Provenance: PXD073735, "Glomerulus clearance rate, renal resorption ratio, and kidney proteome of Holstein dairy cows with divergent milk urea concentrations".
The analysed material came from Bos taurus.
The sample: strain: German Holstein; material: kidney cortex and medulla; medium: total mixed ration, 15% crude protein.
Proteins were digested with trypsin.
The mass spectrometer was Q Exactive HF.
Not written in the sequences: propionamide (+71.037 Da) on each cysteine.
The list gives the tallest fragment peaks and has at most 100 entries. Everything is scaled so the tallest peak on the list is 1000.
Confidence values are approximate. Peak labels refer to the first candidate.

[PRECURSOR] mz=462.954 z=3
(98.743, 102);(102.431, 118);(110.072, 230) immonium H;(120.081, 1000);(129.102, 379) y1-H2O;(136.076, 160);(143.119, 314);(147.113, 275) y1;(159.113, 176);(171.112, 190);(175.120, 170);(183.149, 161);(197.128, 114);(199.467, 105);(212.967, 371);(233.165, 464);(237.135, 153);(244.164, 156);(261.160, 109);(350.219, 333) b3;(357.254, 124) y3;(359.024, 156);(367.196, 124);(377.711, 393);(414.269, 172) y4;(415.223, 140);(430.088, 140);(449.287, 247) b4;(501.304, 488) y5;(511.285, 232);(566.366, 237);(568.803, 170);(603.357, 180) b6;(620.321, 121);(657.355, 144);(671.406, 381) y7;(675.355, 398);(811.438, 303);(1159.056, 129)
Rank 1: LVHVPGLGLSGPIK
How sure: confident
Calculated monoisotopic mass: 1385.8395 Da | Intensity explained: 30% | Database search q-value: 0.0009 | From protein: Serine/threonine-protein kinase 11-interacting protein (STK11IP, A0AAA9TZ96) | Taxon: Bos taurus | Measured neutral mass: 1385.840 Da | Residues the ladder does not order: L1-H3, P5-G6, G8-L9, P12-I13